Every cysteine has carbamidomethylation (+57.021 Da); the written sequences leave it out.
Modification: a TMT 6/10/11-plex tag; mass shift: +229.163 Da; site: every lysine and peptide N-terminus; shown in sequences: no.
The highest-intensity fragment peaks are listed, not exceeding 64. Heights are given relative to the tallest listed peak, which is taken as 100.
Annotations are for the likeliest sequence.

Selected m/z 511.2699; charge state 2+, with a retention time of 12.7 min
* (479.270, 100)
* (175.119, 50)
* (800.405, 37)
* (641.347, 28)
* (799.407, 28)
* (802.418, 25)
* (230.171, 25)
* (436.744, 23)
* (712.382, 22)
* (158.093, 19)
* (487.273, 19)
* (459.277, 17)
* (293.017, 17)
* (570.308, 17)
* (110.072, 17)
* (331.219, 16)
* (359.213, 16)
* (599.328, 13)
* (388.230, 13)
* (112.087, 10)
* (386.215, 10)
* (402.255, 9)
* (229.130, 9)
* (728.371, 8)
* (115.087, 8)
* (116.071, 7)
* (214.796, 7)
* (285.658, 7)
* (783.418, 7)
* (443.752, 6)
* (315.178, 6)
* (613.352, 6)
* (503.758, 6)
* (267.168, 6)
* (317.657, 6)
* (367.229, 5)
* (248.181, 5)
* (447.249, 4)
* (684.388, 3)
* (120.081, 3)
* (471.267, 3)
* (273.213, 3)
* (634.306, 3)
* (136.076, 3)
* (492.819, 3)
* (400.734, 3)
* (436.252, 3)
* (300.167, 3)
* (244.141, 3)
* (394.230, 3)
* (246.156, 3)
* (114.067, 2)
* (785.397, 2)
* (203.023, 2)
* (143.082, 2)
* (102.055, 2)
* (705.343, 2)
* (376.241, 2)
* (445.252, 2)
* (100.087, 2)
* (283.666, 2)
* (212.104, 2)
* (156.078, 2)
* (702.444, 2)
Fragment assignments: 175.119 -> y1, 246.156 -> y2, 388.230 -> y4, 359.213 -> b1, 487.273 -> b2, 634.306 -> b3, 705.343 -> b4, 158.093 -> y1-NH3, 229.130 -> y2-NH3, 300.167 -> y3-NH3, 471.267 -> y5-CH4SO, 599.328 -> y6-CH4SO, 570.308 -> b3-CH4SO, 641.347 -> b4-CH4SO, 712.382 -> b5-CH4SO, 783.418 -> b6-CH4SO, 331.219 -> a1, 459.277 -> a2, 479.270 -> prec-CH4SO^2, 102.055 -> imm. E, 112.087 -> imm. R-NH3, 230.171 -> whole tag
Hits:
1. EQM(+15.99)AAAR	0.99
Precursor error: +2.7 ppm
Matched intensity: 57%
Cleavages seen: 6 of 6
From protein: Golgin subfamily A member 3 (Golga3, P55937)
Taxon: Mus musculus
Observed mass: 1020.525 Da
Stretches of unproven order: none

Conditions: The sample was obtained from Mus musculus. Conditions of this sample: material: skeletal muscle. Digestion was done with trypsin. Mass spectrometer used: Q Exactive HF.